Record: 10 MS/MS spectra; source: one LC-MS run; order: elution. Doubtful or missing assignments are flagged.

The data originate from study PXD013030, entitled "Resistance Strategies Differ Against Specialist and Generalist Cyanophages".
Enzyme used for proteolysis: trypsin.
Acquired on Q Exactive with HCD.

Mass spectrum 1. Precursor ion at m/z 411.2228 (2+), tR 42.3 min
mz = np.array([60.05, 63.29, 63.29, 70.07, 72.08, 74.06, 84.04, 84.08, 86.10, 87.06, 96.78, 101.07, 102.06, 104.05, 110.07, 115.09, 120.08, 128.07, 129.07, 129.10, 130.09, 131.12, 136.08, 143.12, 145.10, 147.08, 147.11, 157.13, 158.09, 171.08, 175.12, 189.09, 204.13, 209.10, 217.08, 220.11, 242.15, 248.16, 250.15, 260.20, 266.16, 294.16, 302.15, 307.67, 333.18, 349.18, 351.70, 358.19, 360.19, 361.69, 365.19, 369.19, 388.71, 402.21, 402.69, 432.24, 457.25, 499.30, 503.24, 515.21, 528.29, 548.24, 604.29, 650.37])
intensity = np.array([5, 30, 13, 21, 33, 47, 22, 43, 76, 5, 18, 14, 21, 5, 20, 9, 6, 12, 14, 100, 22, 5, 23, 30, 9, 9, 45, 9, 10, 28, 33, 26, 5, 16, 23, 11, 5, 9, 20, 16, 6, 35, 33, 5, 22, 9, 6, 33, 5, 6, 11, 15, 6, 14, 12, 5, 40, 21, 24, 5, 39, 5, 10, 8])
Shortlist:
1. VH[+57.0215]APGAGR	0.55
2. [+57.0215]-VHAPGAGR	0.20
The peaks do not settle the modification site.
Ion assignments, taking the likeliest candidate:
457.25 → y5
528.29 → y6
294.16 → b2
175.12 → y1
72.08 → imm(V)
70.07 → imm(P)
110.07 → imm(H)
365.19 → b3
158.09 → y1-NH3
361.69 → y7 2+
266.16 → a2
360.19 → y4

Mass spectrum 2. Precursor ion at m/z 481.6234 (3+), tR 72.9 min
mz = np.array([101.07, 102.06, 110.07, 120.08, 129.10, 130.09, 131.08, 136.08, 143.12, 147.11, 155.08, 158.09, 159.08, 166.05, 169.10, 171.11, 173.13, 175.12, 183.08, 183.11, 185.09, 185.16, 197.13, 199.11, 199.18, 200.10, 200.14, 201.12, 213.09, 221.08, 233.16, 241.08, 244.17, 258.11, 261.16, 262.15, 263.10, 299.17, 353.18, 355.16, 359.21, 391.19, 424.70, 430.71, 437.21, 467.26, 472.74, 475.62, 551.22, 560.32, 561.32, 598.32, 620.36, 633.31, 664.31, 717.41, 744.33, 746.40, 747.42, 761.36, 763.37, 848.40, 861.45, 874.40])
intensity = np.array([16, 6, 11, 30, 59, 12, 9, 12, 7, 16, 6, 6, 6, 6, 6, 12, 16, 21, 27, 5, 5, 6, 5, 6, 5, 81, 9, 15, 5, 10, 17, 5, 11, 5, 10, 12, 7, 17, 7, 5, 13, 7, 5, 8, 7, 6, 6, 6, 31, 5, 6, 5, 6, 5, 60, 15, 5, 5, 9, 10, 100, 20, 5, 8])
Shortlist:
1. [+57.0215]-EGKLLKPSITTAK	0.30
2. EGK[+57.0215]LLKPSITTAK	0.05
The peaks do not settle the modification site.
Ion assignments, taking the likeliest candidate:
129.10 → y1-H2O
147.11 → y1
717.41 → y7
201.12 → y2-NH3
359.21 → y7 2+
130.09 → y1-NH3
200.14 → y2-H2O
620.36 → y6
102.06 → imm(E)
159.08 → a1
467.26 → b4-H2O
475.62 → precursor-H2O 3+
355.16 → b3-NH3

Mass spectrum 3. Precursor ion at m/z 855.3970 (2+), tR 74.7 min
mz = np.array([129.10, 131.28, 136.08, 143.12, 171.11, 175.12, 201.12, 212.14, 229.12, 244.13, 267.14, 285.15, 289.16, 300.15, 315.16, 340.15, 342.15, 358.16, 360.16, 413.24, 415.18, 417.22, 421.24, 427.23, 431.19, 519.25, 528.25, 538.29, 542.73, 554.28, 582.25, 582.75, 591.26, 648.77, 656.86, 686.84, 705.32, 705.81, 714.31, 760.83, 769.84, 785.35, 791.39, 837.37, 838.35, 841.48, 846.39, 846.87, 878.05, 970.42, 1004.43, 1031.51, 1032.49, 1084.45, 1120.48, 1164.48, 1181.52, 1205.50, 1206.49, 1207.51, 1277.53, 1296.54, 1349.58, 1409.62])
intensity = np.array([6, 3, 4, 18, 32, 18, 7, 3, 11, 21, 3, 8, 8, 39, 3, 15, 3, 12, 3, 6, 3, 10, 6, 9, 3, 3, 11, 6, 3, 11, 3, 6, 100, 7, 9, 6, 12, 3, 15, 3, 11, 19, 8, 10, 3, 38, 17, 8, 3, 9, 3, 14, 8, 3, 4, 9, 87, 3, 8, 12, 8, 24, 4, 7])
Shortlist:
1. AVELDPNNAAC[+57.0215]HQNR selected as M+1	0.99
Ion assignments:
591.26 → y10 2+
1181.52 → y10
300.15 → b3
171.11 → b2
1296.54 → y11
785.35 → y6
175.12 → y1
143.12 → a2
846.39 → precursor-NH3 2+
340.15 → internal ELD-H2O
714.31 → y5
358.16 → internal ELD
705.32 → y12 2+
554.28 → y4
528.25 → b5
769.84 → y13 2+
229.12 → internal VE
417.22 → y3
1164.48 → y10-NH3
970.42 → y8
289.16 → y2
648.77 → y11 2+
201.12 → internal VE-CO
1409.62 → y12
582.75 → y10-NH3 2+
413.24 → b4
1084.45 → y9
542.73 → y9 2+
760.83 → y13-H2O 2+

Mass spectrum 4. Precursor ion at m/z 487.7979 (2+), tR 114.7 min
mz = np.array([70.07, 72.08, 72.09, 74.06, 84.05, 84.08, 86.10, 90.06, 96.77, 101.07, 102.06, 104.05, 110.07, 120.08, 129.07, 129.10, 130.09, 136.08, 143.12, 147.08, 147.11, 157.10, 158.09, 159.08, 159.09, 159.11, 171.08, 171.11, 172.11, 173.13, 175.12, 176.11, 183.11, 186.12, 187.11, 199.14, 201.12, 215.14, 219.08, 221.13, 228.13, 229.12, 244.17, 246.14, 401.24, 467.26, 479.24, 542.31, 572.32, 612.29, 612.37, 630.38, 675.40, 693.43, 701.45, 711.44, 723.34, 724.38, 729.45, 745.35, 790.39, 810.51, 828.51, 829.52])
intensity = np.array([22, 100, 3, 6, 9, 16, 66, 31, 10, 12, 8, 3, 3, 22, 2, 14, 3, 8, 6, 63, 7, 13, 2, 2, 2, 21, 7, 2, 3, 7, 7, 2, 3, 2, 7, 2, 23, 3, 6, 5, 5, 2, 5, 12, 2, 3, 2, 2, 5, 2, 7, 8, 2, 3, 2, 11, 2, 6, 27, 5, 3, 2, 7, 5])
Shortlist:
1. KSVITTVVGA	0.70
Ion assignments:
72.08 → imm(V)
86.10 → imm(L/I)
147.08 → y2
90.06 → y1
729.45 → b7
201.12 → internal TV
159.11 → internal SV-CO
84.08 → imm(K-NH3)
129.10 → internal VG-CO
157.10 → internal VG
246.14 → y3
711.44 → b7-H2O
630.38 → b6
173.13 → internal TV-CO
612.37 → b6-H2O
828.51 → b8
187.11 → internal SV
74.06 → imm(T)
228.13 → y3-H2O
215.14 → internal IT
183.11 → internal TV-H2O
401.24 → internal SVIT
129.07 → y2-H2O
810.51 → b8-H2O
199.14 → internal VV

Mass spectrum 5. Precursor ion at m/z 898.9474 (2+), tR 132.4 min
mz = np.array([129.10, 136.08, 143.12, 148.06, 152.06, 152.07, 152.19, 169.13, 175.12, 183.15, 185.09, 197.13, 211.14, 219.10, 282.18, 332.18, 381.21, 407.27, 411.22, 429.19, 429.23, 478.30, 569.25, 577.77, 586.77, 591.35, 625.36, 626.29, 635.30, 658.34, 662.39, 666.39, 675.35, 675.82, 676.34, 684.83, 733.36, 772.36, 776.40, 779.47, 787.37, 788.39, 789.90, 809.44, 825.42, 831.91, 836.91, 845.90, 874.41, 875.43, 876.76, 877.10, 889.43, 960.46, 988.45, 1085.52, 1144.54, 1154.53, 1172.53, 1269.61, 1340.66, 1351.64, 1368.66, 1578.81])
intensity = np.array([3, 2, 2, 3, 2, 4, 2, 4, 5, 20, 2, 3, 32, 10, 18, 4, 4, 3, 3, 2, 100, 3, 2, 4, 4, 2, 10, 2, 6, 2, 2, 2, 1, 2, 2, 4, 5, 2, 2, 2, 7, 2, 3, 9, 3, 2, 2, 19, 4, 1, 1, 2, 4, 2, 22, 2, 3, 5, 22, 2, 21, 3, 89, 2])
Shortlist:
1. VREC[+57.0215]LESNPSPVPLAE	0.99
Ion assignments:
429.23 → y4
1368.66 → b12
211.14 → internal PL
1172.53 → b10
988.45 → b8
1340.66 → a12
183.15 → internal PL-CO
282.18 → internal PLA
219.10 → y2
625.36 → y6
809.44 → y8
787.37 → b6
635.30 → b11 2+
733.36 → b13 2+
1154.53 → b10-H2O
586.77 → b10 2+
577.77 → b10-H2O 2+
684.83 → b12 2+
874.41 → b7
169.13 → internal PV-CO
381.21 → internal PSPV
332.18 → y3
825.42 → b15 2+
197.13 → internal PV
411.22 → y4-H2O
148.06 → y1
478.30 → internal PVPLA
1351.64 → b12-NH3
407.27 → internal PVPL
789.90 → b14 2+
1144.54 → a10
675.82 → b12-H2O 2+
658.34 → b5
626.29 → b11-H2O 2+
960.46 → a8
185.09 → internal PS

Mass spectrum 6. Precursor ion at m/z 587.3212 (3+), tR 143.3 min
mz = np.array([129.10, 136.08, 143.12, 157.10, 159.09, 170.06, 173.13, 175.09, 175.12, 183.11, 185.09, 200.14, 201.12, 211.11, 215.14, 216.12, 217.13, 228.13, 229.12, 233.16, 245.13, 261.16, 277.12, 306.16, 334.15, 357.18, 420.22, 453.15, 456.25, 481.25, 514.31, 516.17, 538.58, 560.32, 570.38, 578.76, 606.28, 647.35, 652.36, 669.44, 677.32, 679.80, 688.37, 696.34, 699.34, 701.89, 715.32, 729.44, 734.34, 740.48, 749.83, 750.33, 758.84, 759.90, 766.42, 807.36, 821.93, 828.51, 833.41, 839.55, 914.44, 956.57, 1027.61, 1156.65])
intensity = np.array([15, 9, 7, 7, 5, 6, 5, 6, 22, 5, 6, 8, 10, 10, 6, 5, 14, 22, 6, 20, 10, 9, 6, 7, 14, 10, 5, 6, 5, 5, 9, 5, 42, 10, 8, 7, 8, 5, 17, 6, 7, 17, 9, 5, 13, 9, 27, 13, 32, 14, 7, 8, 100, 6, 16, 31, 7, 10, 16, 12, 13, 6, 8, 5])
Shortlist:
1. VQEVFEAQVNQALKR selected as M+1	0.99
Ion assignments:
228.13 → b2
175.12 → y1
652.36 → y11 2+
766.42 → y13 2+
914.44 → b8-NH3
729.44 → y6
357.18 → b3
211.11 → b2-NH3
828.51 → y7
514.31 → y9 2+
701.89 → y12 2+
1027.61 → y9
200.14 → a2
821.93 → y14-NH3 2+
956.57 → y8
456.25 → b4
1156.65 → y10

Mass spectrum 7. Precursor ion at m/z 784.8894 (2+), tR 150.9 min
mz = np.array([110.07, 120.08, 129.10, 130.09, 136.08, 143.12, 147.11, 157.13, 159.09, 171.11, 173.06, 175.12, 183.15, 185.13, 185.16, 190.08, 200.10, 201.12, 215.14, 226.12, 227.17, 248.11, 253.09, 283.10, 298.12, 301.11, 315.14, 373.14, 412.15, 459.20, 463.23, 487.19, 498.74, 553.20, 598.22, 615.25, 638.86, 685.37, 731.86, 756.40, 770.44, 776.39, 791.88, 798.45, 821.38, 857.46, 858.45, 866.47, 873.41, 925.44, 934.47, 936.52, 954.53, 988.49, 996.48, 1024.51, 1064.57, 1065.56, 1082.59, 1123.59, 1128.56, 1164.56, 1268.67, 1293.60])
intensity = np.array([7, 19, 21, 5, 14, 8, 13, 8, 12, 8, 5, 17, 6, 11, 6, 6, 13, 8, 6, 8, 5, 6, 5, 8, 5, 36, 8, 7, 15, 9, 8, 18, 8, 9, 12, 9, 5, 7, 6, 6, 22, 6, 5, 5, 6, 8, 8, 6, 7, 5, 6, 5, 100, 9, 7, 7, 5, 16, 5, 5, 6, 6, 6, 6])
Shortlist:
1. N[+0.9840]GQWQPSPGNELLK	0.98
Ion assignments:
954.53 → y9
301.11 → b3
770.44 → y7
129.10 → y1-H2O
487.19 → b4
1065.56 → y10-NH3
147.11 → y1
598.22 → b5-NH3
159.09 → imm(W)
615.25 → b5
459.20 → a4
226.12 → internal QP
315.14 → internal QW
283.10 → b3-H2O
857.46 → y8
1268.67 → y11
936.52 → y9-H2O
130.09 → y1-NH3
227.17 → internal LL
173.06 → b2
1082.59 → y10
1064.57 → y10-H2O

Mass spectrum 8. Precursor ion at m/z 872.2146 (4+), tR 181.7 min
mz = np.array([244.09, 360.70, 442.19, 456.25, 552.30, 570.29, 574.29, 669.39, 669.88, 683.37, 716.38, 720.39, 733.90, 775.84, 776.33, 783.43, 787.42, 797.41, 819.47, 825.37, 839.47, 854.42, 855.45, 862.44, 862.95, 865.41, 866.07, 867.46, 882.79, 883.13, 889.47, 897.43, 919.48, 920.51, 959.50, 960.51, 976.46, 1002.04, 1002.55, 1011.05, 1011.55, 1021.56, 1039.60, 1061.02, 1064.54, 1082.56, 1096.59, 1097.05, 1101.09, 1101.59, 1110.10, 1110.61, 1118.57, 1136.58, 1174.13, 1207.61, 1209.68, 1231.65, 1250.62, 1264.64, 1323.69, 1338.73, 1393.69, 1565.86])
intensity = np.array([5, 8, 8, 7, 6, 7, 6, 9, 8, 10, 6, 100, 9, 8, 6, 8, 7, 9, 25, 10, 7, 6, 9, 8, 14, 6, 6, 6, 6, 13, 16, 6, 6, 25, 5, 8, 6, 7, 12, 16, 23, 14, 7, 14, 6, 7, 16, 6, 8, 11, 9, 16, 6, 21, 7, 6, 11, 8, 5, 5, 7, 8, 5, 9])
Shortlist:
1. AQEQLLKDLGIEQVKPETPTQDTTVPAYLEK selected as M+3	0.99
Ion assignments:
720.39 → y6
819.47 → y7
920.51 → y8
1011.55 → b18 2+ isotope
1136.58 → y10
1011.05 → b18 2+
1096.59 → b10
1110.61 → b20 2+ isotope
1021.56 → y9
1002.55 → b18-NH3 2+
1101.59 → b20-NH3 2+
1209.68 → b11
683.37 → b6
1110.10 → b20 2+
733.90 → b13 2+
1565.86 → b14
783.43 → b14 2+
442.19 → internal PTQD
1231.65 → b22 2+
669.88 → b12 2+
360.70 → y6 2+
1338.73 → b12
960.51 → b17 2+
1101.09 → b20-H2O 2+
1323.69 → b24-H2O 2+
1002.04 → b18-H2O 2+
456.25 → internal KPET
1174.13 → b21 2+
570.29 → b5
574.29 → internal PAYLE
1118.57 → y10-H2O
552.30 → y4
1064.54 → y19-NH3 2+
244.09 → internal QD
1264.64 → y11
959.50 → y17 2+

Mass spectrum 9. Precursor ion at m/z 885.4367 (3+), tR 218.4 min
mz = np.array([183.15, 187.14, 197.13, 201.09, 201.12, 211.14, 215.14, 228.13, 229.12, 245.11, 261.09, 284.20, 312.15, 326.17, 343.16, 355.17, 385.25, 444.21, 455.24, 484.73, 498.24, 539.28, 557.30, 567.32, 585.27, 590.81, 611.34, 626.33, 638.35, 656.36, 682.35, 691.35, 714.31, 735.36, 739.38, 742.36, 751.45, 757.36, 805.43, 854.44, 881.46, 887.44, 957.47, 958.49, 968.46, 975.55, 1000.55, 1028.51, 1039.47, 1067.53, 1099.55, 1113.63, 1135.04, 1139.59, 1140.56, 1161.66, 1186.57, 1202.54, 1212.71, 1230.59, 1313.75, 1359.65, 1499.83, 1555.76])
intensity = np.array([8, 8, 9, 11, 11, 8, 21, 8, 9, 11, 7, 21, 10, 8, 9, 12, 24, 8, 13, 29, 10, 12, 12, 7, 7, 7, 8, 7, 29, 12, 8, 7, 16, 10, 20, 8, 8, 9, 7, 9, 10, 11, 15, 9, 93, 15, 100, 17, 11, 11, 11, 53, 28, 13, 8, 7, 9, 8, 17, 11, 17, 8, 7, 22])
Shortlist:
1. GLLTPVDLC[+57.0215]EPVEYVPEMIHADR selected as M+1	0.90
Ion assignments:
968.46 → y8
484.73 → y8 2+
1135.04 → y19 2+
385.25 → b4
1555.76 → y13
284.20 → b3
714.31 → internal PVDLC[+57.0215]E
1067.53 → y9
1230.59 → y10
312.15 → internal PVD
498.24 → y4
742.36 → y6
326.17 → internal EPV
1359.65 → y11
585.27 → internal PVDLC[+57.0215]

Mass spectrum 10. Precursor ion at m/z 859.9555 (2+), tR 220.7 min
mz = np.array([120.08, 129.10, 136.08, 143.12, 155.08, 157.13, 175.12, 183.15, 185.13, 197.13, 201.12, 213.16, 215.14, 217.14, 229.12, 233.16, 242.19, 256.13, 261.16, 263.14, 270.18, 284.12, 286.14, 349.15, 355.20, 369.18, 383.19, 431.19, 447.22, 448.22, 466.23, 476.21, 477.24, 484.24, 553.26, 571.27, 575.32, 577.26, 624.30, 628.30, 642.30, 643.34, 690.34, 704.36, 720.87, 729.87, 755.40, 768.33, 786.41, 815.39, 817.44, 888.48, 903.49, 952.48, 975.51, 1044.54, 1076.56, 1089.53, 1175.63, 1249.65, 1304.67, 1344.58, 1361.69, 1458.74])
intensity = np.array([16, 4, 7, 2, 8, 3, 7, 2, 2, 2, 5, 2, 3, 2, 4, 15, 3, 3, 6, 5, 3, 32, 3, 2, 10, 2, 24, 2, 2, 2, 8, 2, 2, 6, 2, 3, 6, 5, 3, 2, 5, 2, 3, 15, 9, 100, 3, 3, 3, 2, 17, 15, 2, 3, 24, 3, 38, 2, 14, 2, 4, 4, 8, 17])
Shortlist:
1. FLPGEVTSAIETS[+27.9949]LAR	0.55
2. FLPGEVTSAIET[+27.9949]SLAR	0.30
The peaks do not settle the modification site.
Ion assignments, taking the likeliest candidate:
729.87 → y14 2+
1076.56 → y10
284.12 → internal PGE
383.19 → internal PGEV
975.51 → y9
817.44 → y7
1458.74 → y14
120.08 → imm(F)
233.16 → a2
888.48 → y8
704.36 → y6
1175.63 → y11
720.87 → y14-H2O 2+
155.08 → internal PG
1361.69 → y13
175.12 → y1
484.24 → internal PGEVT
261.16 → b2
575.32 → y5
201.12 → internal VT
1304.67 → y12
229.12 → internal EV
286.14 → internal GEV
786.41 → y15 2+
157.13 → internal AI-CO
185.13 → internal AI